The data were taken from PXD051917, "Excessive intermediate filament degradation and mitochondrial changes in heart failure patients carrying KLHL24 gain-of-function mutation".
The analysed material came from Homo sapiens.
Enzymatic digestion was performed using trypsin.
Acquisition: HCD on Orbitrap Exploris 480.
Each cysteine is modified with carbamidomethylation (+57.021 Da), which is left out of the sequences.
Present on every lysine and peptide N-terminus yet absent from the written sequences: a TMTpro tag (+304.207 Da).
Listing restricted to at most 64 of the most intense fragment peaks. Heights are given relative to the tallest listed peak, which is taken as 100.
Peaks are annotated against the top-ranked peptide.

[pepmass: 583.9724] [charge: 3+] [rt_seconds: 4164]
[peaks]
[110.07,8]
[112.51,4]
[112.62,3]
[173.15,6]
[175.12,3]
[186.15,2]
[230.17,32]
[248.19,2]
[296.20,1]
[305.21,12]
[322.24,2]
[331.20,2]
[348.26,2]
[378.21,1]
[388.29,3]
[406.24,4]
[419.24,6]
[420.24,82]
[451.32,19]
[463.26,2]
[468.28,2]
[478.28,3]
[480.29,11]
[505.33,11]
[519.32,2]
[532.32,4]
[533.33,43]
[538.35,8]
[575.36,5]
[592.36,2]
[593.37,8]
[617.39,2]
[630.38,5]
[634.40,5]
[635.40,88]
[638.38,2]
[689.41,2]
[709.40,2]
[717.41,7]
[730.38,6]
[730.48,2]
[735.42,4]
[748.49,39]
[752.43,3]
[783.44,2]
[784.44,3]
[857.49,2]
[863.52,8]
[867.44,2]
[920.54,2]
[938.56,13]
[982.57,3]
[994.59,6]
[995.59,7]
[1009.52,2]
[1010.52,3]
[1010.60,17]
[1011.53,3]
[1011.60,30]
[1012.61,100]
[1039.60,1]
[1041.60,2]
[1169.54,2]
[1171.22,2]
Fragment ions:
110.07 immonium H
175.12 y1
305.21 whole tag
468.28 b1
638.38 b3
730.38 y7
752.43 b4
867.44 y8
1169.54 y11
Candidate: YIGNMHGNEVVGR, 90%
Monoisotopic mass: 1748.8953 Da | Error: +0.1 ppm | Matched intensity: 6% | Bond coverage: 7 of 12 | Measured neutral mass: 1748.895 Da | Residues whose order the peaks leave open: G7-G12